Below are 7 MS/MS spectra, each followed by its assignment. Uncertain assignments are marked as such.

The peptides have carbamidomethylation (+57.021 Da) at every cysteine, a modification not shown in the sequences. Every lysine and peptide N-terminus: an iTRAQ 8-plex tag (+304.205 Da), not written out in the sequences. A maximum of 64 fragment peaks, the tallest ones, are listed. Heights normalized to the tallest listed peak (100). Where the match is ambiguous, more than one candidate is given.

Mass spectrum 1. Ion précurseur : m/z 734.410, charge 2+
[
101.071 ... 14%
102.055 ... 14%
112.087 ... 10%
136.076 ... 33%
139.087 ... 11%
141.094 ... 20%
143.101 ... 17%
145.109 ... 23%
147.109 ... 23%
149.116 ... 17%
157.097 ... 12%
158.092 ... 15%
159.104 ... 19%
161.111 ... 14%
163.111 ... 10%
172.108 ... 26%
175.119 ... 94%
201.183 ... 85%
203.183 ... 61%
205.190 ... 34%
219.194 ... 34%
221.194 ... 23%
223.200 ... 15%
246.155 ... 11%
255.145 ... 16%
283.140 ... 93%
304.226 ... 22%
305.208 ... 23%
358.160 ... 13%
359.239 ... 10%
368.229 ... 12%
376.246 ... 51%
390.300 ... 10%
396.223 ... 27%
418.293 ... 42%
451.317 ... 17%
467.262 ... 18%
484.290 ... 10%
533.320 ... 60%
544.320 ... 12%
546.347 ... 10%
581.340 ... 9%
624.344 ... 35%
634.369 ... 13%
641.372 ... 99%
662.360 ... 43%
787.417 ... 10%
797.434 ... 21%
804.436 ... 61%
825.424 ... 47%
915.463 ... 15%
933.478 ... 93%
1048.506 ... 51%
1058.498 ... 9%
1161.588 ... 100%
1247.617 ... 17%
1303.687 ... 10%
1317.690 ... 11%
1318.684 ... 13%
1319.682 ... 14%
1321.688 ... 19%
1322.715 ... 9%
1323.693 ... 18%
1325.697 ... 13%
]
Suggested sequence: LDEYPGQLAR at M+2 (0.99)
Calculated mass: 1464.7879 Da; Bond coverage: 8 of 9; Measured neutral mass: 1466.805 Da (M+2 peak); Order not shown by the fragments: G6-Q7
Labelled peaks: 101.071: immonium Q, 102.055: immonium E, 112.087: immonium R-NH3, 136.076: immonium Y, 158.092: y1-NH3, 175.119: y1, 246.155: y2, 283.140: int(PGQ), 359.239: y3, 390.300: a1, 396.223: int(PGQL), 418.293: b1, 467.262: int(PGQLA), 533.320: b2, 544.320: y5, 624.344: y6-NH3, 634.369: a3, 641.372: y6, 662.360: b3, 787.417: y7-NH3, 797.434: a4, 804.436: y7, 825.424: b4, 915.463: y8-H2O, 933.478: y8, 1048.506: y9

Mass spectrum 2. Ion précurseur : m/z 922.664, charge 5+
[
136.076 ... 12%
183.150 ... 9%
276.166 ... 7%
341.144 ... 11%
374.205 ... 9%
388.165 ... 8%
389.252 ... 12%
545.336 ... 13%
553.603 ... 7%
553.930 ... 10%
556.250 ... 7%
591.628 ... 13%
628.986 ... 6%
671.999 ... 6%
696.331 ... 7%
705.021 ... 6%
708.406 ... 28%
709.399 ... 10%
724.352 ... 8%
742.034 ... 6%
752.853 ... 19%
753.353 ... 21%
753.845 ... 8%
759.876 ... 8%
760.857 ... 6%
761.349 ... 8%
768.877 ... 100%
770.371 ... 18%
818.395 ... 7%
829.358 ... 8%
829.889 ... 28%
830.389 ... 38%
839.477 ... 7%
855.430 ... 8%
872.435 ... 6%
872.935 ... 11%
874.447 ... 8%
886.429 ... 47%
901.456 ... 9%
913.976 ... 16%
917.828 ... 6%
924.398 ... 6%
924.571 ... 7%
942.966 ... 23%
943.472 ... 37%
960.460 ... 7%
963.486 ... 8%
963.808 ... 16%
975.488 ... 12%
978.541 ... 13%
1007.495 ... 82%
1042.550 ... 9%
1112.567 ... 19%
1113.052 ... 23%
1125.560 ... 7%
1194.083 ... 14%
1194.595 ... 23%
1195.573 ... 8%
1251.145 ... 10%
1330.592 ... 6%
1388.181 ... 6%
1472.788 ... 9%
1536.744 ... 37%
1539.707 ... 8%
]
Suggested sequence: RVCFASM[+31.9898]MAGGPGILEPIYLCNISVPQDAM[+15.9949]GNVYGVLTR (0.20); RVCFASMM[+31.9898]AGGPGILEPIYLCNISVPQDAM[+15.9949]GNVYGVLTR (0.15)
Same sequence; the site is what is uncertain.
Measured neutral mass: 4608.284 Da
Labelled peaks for the first candidate: 136.076: immonium Y, 276.166: y2, 341.144: int(PQD), 374.205: int(PIY), 388.165: int(LCN), 389.252: y3, 545.336: y5, 708.406: y6, 724.352: b10^2, 752.853: b11^2, 753.353: b11^2 13C, 759.876: y14-H2O^2, 768.877: y14^2, 829.889: b13^2, 830.389: b13^2 13C, 886.429: b14^2, 942.966: b15^2, 943.472: b15^2 13C, 975.488: y18^2, 978.541: y9, 1007.495: b16^2, 1112.567: b18^2, 1125.560: y10, 1194.083: b19^2, 1194.595: b19^2 13C, 1536.744: y14

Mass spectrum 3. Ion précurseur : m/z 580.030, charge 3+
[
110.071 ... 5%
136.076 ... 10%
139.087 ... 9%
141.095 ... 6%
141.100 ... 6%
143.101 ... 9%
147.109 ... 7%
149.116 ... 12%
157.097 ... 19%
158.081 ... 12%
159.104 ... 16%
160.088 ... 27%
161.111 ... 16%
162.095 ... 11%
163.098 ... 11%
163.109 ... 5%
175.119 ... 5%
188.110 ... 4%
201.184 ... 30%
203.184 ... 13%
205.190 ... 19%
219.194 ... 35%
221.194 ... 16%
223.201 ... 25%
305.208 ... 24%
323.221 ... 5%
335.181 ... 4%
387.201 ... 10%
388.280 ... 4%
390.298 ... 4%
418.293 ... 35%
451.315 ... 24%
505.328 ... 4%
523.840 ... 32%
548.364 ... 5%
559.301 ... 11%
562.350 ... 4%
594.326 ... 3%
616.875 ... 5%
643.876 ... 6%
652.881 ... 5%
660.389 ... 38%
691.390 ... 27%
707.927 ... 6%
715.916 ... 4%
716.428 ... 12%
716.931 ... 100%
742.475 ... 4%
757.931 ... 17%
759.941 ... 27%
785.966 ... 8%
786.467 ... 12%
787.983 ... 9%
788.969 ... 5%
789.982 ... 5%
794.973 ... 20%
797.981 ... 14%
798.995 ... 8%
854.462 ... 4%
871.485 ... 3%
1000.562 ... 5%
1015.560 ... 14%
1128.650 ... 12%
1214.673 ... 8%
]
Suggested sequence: ISADYKK at M+1 (0.95)
Calculated mass: 1736.0600 Da; Bond coverage: 5 of 6; Measured neutral mass: 1737.068 Da (M+1 peak); Order not shown by the fragments: A3-D4
Labelled peaks: 136.076: immonium Y, 390.298: a1, 418.293: b1, 451.315: y1, 505.328: b2, 523.840: y3^2, 548.364: a3, 616.875: y5^2, 643.876: b6^2, 660.389: y6^2, 691.390: b4, 854.462: b5

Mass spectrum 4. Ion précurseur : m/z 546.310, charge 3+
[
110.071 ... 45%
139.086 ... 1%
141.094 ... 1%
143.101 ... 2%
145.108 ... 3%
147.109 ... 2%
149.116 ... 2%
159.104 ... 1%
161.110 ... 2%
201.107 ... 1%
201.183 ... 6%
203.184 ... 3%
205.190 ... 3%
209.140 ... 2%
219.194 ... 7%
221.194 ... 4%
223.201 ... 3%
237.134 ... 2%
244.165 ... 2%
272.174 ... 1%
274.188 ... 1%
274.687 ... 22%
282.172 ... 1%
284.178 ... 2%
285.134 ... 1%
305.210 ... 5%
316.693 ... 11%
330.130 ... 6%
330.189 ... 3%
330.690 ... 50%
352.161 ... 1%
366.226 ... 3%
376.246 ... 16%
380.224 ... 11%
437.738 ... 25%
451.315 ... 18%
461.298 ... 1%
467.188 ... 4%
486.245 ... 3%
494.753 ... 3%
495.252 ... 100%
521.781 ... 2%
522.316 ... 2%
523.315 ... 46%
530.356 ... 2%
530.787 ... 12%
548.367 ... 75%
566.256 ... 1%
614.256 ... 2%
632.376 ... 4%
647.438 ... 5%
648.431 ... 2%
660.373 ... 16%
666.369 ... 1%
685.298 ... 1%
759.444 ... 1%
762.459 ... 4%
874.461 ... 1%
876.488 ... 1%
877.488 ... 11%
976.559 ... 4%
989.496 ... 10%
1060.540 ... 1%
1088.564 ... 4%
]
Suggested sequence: AFHVDDVPK at M+1 (0.99)
Calculated mass: 1634.9242 Da; Bond coverage: 8 of 8; Measured neutral mass: 1635.908 Da (M+1 peak); Order not shown by the fragments: none
Labelled peaks: 110.071: immonium H, 209.140: int(HV-CO), 237.134: int(HV), 274.687: y2^2, 285.134: int(FH), 305.210: cleaved tag, 330.130: int(VDD), 330.690: b3^2, 352.161: int(HVD), 376.246: b1, 380.224: b4^2, 437.738: b5^2, 451.315: y1, 467.188: int(HVDD), 486.245: b6-H2O^2, 495.252: b6^2, 523.315: b2, 530.356: y2-H2O, 548.367: y2, 632.376: a3, 647.438: y3, 660.373: b3, 759.444: b4, 762.459: y4, 874.461: b5, 877.488: y5, 976.559: y6, 989.496: b6, 1088.564: b7

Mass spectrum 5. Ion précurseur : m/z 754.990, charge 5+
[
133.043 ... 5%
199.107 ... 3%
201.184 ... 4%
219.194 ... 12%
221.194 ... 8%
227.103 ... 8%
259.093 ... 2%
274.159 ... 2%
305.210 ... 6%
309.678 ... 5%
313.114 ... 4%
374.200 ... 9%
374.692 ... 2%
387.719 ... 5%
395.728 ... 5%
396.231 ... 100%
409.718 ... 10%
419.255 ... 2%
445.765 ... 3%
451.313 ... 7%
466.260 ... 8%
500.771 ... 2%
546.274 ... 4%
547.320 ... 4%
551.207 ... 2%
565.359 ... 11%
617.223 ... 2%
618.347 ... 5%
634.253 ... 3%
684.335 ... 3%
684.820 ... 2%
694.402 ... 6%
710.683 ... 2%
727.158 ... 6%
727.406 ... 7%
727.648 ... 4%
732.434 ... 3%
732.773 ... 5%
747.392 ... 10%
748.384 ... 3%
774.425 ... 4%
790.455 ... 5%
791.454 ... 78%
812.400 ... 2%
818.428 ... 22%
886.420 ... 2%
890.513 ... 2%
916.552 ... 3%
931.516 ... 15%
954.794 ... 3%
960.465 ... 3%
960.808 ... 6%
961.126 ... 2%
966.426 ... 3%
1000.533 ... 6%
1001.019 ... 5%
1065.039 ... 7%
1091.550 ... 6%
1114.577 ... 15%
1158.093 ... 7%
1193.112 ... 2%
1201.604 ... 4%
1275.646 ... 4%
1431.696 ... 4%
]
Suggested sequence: NQAEALCFEAEKEVSSFNDTVPENK at M+2 (0.85); NQAEALCFEAEKEVSSFN[+0.9840]DTVPENK at M+1 (0.10)
Deamidation and a 13C precursor both add about 1 Da.
Calculated mass: 3767.9080 Da; Bond coverage: 17 of 24; Measured neutral mass: 3769.914 Da (M+2 peak); Order not shown by the fragments: F8-K12, F17-T20
Labelled peaks for the first candidate: 133.043: immonium C(cam), 199.107: int(PE-CO), 227.103: int(PE), 305.210: cleaved tag, 387.719: y4-NH3^2, 396.231: y4^2, 419.255: b1, 445.765: y5^2, 451.313: y1, 547.320: b2, 565.359: y2, 618.347: b3, 694.402: y3, 747.392: b4, 774.425: y4-NH3, 790.455: int(EKEV), 791.454: y4, 812.400: y12-NH3^2, 818.428: b5, 890.513: y5, 931.516: b6, 1000.533: b12^2, 1065.039: b13^2, 1091.550: b7, 1114.577: b14^2, 1158.093: b15^2, 1201.604: b16^2, 1431.696: b20-NH3^2

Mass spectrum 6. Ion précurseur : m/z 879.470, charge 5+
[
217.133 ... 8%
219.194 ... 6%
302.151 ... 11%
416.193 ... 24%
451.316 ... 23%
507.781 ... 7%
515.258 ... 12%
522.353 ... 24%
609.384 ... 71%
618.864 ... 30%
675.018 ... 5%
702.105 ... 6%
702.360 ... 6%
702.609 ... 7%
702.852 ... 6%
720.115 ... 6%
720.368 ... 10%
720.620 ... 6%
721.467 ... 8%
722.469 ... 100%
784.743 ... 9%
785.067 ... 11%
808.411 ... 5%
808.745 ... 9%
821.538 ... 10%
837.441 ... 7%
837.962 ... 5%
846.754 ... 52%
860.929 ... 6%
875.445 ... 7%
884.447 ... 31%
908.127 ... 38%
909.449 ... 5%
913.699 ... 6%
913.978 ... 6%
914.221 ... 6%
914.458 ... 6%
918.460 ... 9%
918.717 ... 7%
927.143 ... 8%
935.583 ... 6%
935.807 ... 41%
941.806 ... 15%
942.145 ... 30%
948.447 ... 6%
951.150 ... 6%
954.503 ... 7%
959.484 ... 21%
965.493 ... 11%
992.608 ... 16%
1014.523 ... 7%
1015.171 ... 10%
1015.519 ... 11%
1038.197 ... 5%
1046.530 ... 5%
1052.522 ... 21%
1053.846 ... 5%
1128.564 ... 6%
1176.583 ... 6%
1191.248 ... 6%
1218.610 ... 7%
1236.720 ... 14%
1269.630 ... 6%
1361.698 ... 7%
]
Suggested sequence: EGPAGANLFVYHLPHDLTDADLATAFNPFGNVISAK at M+2 (0.85); EGPAGANLFVYHLPHDLTDADLATAFN[+0.9840]PFGNVISAK at M+1 (0.10)
Deamidation and a 13C precursor both add about 1 Da.
Calculated mass: 4390.2847 Da; Bond coverage: 19 of 35; Measured neutral mass: 4392.314 Da (M+2 peak); Order not shown by the fragments: E1-L13, P14-H15, L17-D19, P28-F29
Labelled peaks for the first candidate: 302.151: int(PFG), 416.193: int(NPFG), 451.316: y1, 515.258: int(PFGNV), 522.353: y2, 609.384: y3, 618.864: y9^2, 675.018: b16^3, 722.469: y4, 784.743: b19^3, 808.411: b20^3, 808.745: b20^3 13C, 821.538: y5, 837.441: b13^2, 846.754: b21^3, 884.447: b22^3, 908.127: b23^3, 935.583: y6, 941.806: b24^3, 942.145: b24^3 13C, 954.503: b15^2, 965.493: b25^3, 992.608: y7, 1014.523: b26^3, 1052.522: b27^3, 1176.583: b19^2, 1236.720: y9, 1269.630: b21^2, 1361.698: b23^2

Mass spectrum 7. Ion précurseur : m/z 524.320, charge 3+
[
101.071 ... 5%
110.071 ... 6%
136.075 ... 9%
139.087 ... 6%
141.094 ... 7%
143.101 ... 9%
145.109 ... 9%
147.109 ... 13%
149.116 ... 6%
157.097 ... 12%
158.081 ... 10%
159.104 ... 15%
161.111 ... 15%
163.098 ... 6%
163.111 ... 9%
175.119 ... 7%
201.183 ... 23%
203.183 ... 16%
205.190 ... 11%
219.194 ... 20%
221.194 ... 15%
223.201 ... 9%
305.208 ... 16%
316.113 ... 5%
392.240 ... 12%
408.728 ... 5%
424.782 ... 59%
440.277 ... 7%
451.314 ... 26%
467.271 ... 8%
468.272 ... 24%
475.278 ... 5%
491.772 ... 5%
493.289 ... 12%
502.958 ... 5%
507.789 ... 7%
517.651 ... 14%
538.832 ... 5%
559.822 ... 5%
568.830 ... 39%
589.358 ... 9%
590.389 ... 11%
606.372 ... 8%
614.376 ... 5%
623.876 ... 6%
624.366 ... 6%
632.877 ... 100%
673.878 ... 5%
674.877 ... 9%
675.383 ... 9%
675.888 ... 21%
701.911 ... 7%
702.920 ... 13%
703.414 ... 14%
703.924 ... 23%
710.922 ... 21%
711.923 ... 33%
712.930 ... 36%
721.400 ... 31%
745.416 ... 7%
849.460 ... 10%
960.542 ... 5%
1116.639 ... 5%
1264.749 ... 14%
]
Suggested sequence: STIDQIRK at M+2 (0.99)
Calculated mass: 1567.9507 Da; Bond coverage: 6 of 7; Measured neutral mass: 1569.938 Da (M+2 peak); Order not shown by the fragments: I6-R7
Labelled peaks: 101.071: immonium Q, 305.208: cleaved tag, 392.240: b1, 424.782: y4^2, 451.314: y1, 475.278: b2-H2O, 493.289: b2, 517.651: precursor-H2O^3, 538.832: y6^2, 559.822: b7^2, 589.358: y7^2, 590.389: y2-NH3, 606.372: b3, 721.400: b4, 849.460: b5

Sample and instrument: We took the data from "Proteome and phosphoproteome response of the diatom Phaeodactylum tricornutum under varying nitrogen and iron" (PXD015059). Material from Phaeodactylum tricornutum was analysed. Digestion: trypsin. For these measurements the instrument was LTQ Orbitrap Velos.